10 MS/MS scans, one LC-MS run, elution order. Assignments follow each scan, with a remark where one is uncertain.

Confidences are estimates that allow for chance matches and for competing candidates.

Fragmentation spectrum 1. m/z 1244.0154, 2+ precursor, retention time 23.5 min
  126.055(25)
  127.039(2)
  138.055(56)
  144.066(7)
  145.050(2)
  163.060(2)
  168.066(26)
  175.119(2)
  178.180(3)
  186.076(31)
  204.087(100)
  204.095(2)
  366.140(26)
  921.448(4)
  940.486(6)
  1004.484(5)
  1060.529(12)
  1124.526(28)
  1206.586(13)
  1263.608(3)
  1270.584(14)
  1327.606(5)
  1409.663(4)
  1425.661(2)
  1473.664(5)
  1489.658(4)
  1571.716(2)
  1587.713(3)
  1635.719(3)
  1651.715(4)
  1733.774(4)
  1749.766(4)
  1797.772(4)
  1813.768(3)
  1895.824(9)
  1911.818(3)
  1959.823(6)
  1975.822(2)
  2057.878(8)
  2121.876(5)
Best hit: unidentified
Precursor neutral mass: 2486.016 Da

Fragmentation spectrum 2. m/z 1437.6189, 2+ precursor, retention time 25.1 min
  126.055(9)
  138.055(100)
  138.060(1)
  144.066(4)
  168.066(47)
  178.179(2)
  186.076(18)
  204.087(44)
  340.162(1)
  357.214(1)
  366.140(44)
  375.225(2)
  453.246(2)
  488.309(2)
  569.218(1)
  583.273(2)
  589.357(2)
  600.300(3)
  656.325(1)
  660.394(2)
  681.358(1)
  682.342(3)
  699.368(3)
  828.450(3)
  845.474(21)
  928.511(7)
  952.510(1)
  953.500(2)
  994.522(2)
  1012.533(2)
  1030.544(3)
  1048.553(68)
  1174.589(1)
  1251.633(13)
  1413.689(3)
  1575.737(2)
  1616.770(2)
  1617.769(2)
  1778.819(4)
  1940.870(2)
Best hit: AN(HexNAc6Hex5)ATIEVK - probable, 90%
Elemental formula: C114H192N16O68
Precursor neutral mass: 2873.223 Da
Peak annotations: {"HexNAc fragment oxonium": 138.055, "Y1": 1048.553, "HexNAc-2H2O oxonium": 168.066, "HexHexNAc oxonium": 366.140, "HexNAc oxonium": 204.087, "Y0": 845.474, "HexNAc-H2O oxonium": 186.076, "Y2": 1251.633, "HexNAc fragment oxonium": 144.066, "b7-NH3": 682.342, "Y3": 1413.689, "b6": 600.300, "b7": 699.368, "b6-NH3": 583.273, "Y4": 1575.737, "y3": 375.225, "b5-H2O": 453.246, "y4": 488.309, "y6": 660.394, "y5": 589.357, "b7-H2O": 681.358, "y3-H2O": 357.214, "b4-H2O": 340.162}

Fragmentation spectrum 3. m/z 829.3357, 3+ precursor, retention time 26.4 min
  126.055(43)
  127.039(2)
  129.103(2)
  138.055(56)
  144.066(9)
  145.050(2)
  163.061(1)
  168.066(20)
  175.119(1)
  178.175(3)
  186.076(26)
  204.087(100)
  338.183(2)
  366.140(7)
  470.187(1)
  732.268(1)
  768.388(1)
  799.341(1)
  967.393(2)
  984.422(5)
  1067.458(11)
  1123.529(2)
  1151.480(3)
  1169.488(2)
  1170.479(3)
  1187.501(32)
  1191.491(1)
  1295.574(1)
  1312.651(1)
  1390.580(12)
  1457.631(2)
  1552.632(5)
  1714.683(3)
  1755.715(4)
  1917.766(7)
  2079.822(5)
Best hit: N(HexNAc5Hex3)ASNMEYR - probable, 90%
Elemental formula: C97H156N18O55S
Precursor neutral mass: 2484.985 Da
Peak annotations: {"HexNAc oxonium": 204.087, "HexNAc fragment oxonium": 138.055, "Y1": 1187.501, "HexNAc-H2O oxonium": 186.076, "HexNAc-2H2O oxonium": 168.066, "Y2": 1390.580, "HexNAc fragment oxonium": 144.066, "HexHexNAc oxonium": 366.140, "Y0": 984.422, "Y3": 1552.632, "Y4": 1714.683, "y2": 338.183, "y1": 175.119, "y6": 799.341}

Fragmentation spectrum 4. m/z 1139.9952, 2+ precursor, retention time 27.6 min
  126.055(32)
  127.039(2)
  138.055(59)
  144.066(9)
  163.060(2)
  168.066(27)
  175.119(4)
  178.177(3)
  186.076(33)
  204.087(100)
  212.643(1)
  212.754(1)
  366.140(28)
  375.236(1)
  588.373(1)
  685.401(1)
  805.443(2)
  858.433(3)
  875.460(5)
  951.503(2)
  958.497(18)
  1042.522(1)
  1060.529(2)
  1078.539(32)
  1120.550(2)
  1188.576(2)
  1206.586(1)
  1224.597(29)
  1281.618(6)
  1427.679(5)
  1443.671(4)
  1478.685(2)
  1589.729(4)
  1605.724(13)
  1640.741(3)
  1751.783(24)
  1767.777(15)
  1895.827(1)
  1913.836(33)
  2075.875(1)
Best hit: GTDNITVR with an N-glycan of about 1404 Da, composition not settled - probable, 90%
Precursor neutral mass: 2277.976 Da
Peak annotations: {"HexNAc oxonium": 204.087, "HexNAc fragment oxonium": 138.055, "HexNAc-H2O oxonium": 186.076, "Y1": 1078.539, "Y1+Fuc": 1224.597, "HexHexNAc oxonium": 366.140, "HexNAc-2H2O oxonium": 168.066, "Y5": 1767.777, "Y4": 1605.724, "HexNAc fragment oxonium": 144.066, "Y2": 1281.618, "Y2+Fuc": 1427.679, "Y0": 875.460, "Y3": 1443.671, "y1": 175.119, "y3": 375.236}

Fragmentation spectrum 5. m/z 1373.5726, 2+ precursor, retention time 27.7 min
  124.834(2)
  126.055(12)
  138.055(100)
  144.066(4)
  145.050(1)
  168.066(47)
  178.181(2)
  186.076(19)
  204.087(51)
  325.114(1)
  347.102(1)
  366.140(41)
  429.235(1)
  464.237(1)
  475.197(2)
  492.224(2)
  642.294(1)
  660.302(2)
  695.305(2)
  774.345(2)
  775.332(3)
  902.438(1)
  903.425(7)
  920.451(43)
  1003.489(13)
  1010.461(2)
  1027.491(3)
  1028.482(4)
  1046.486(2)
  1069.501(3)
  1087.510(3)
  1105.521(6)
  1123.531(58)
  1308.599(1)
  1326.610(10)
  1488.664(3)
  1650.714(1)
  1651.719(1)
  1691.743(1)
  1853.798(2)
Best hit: LSVEC(cam)ANK carrying about 1826 Da of N-glycan of unsettled composition - probable, 90%
Precursor neutral mass: 2745.131 Da
Peak annotations: {"HexNAc fragment oxonium": 138.055, "Y1": 1123.531, "HexNAc oxonium": 204.087, "HexNAc-2H2O oxonium": 168.066, "Y0": 920.451, "HexHexNAc oxonium": 366.140, "HexNAc-H2O oxonium": 186.076, "Y2": 1326.610, "HexNAc fragment oxonium": 144.066, "Y3": 1488.664, "y4": 492.224, "b6": 660.302, "b7": 774.345, "y4-NH3": 475.197, "b6-H2O": 642.294, "Y4 isotope": 1651.719, "Y4": 1650.714, "b4": 429.235}

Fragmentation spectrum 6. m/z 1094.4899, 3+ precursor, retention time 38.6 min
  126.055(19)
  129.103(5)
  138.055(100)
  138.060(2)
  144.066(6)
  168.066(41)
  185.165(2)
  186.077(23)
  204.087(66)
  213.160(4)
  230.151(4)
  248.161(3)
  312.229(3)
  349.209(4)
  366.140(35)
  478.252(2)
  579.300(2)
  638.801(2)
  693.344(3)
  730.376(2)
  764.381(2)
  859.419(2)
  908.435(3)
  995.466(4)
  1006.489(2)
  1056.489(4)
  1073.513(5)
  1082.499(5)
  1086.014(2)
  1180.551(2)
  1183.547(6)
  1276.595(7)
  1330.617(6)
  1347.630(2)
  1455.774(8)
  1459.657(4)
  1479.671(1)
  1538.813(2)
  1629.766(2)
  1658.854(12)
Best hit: VLVAPPSEEANTTK carrying about 1826 Da of N-glycan of unsettled composition - probable, 90%
Precursor neutral mass: 3280.448 Da
Peak annotations: {"HexNAc fragment oxonium": 138.055, "HexNAc oxonium": 204.087, "HexNAc-2H2O oxonium": 168.066, "HexHexNAc oxonium": 366.140, "HexNAc-H2O oxonium": 186.077, "Y1": 1658.854, "Y0": 1455.774, "HexNAc fragment oxonium": 144.066, "y1-H2O": 129.103, "y10": 1073.513, "y10-NH3": 1056.489, "y3": 349.209, "b2": 213.160, "y2-H2O": 230.151, "b3": 312.229, "y2": 248.161, "a2": 185.165}

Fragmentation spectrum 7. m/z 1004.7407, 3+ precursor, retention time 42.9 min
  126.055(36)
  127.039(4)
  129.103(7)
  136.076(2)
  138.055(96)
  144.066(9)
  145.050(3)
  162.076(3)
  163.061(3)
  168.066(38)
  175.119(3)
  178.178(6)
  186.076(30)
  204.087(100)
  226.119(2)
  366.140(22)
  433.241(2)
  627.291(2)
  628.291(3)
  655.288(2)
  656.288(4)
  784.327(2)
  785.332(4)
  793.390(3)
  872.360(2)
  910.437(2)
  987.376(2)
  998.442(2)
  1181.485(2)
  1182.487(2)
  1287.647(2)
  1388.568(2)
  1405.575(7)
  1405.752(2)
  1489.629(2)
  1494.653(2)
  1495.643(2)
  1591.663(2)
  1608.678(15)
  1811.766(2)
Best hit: unidentified
Precursor neutral mass: 3011.200 Da

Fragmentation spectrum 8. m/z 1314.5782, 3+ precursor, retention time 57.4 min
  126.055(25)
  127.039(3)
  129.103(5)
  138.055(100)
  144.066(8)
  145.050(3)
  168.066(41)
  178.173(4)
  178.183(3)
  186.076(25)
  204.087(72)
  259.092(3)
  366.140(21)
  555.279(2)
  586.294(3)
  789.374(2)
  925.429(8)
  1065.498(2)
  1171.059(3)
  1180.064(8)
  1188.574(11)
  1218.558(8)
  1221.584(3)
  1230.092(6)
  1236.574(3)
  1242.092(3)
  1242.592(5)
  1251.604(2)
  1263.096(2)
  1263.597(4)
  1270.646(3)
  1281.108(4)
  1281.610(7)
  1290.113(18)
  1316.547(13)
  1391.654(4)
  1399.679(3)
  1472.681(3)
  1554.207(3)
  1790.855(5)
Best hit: HNFRPGTDFVVEYIDSNHTK carrying about 1566 Da of N-glycan of unsettled composition - probable, 90%
Precursor neutral mass: 3940.713 Da
Peak annotations: {"HexNAc fragment oxonium": 138.055, "HexNAc oxonium": 204.087, "HexNAc-2H2O oxonium": 168.066, "HexNAc-H2O oxonium": 186.076, "HexHexNAc oxonium": 366.140, "Y1 2+": 1290.113, "HexNAc fragment oxonium": 144.066, "b8": 925.429, "b15": 1790.855, "y1-H2O": 129.103, "Y2 2+": 1391.654, "b12": 1399.679, "y5": 586.294, "Y3 2+": 1472.681, "b11": 1270.646, "b4": 555.279}

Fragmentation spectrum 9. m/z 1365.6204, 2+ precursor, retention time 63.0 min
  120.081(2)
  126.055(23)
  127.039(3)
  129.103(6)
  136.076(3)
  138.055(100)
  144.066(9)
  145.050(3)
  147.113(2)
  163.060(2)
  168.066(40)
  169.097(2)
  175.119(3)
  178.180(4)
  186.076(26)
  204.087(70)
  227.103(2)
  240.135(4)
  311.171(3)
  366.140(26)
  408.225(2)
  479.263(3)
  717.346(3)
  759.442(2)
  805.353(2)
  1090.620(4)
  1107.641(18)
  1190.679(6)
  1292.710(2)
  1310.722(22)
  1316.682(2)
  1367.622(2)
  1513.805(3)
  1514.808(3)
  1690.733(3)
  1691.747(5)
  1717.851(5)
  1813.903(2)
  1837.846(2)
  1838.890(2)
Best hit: VLTLAN(HexNAc4Hex5)FTTK - probable, 90%
Elemental formula: C113H188N16O60
Source protein: Thy-1 membrane glycoprotein (Thy1, P01831)
Precursor neutral mass: 2729.226 Da
Peak annotations: {"HexNAc fragment oxonium": 138.055, "HexNAc oxonium": 204.087, "HexNAc-2H2O oxonium": 168.066, "HexHexNAc oxonium": 366.140, "HexNAc-H2O oxonium": 186.076, "Y1": 1310.722, "Y0": 1107.641, "HexNAc fragment oxonium": 144.066, "y1-H2O": 129.103, "Y2 isotope": 1514.808, "Y2": 1513.805, "b7": 759.442, "imm(F)": 120.081, "y1": 147.113}

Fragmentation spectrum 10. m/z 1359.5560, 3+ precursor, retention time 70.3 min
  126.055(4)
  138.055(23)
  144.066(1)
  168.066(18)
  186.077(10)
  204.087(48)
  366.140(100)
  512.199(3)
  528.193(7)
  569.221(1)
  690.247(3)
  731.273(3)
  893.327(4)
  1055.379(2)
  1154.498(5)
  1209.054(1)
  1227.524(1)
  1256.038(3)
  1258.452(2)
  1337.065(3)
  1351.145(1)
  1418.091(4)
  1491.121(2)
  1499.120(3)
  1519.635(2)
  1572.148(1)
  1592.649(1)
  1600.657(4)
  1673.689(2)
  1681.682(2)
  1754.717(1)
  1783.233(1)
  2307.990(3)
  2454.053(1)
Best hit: no peptide assigned
Precursor neutral mass: 4075.646 Da

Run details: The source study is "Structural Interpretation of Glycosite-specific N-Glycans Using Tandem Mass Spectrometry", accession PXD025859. Proteins reduced (DTT), alkylated (iodoacetamide), trypsin digested twice, desalted on C18/HLB; intact glycopeptides enriched by Oasis MAX and/or ZIC-HILIC in different orders; some treated with exoglycosidases; LC-MS/MS on Orbitrap Fusion Lumos with stepped collision energy. Sample conditions: organism: Mus musculus; material: brain; treatment: sialidase. Enzymatic digestion was performed using trypsin. Spectra from Orbitrap Fusion Lumos, fragmentation method HCD.